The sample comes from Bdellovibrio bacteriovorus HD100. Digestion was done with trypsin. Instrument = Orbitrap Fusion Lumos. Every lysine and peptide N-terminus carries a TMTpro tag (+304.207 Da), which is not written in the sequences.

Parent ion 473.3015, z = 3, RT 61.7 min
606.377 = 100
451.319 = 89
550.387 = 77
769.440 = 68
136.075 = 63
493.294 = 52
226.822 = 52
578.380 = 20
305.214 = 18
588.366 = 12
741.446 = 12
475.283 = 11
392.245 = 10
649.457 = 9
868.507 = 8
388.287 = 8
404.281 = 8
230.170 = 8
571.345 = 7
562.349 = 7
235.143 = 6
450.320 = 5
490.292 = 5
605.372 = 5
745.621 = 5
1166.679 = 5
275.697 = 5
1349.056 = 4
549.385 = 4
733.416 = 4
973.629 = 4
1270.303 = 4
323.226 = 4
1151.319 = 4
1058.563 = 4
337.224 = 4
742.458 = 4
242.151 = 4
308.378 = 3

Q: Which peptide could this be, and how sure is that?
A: STIYVVK
Probability correct: 99%

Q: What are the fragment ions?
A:
- imm(Y), 136.075
- y2^2, 275.697
- tag ion, 305.214
- b1, 392.245
- y1, 451.319
- b2-H2O, 475.283
- b2, 493.294
- y2, 550.387
- a3, 578.380
- b3-H2O, 588.366
- b3, 606.377
- y3, 649.457
- a4, 741.446
- b4, 769.440
- b5, 868.507

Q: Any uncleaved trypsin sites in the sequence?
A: There are none.

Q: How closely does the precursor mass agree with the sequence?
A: Using the theoretical m/z of 473.3019, one obtains an error of -0.8 ppm.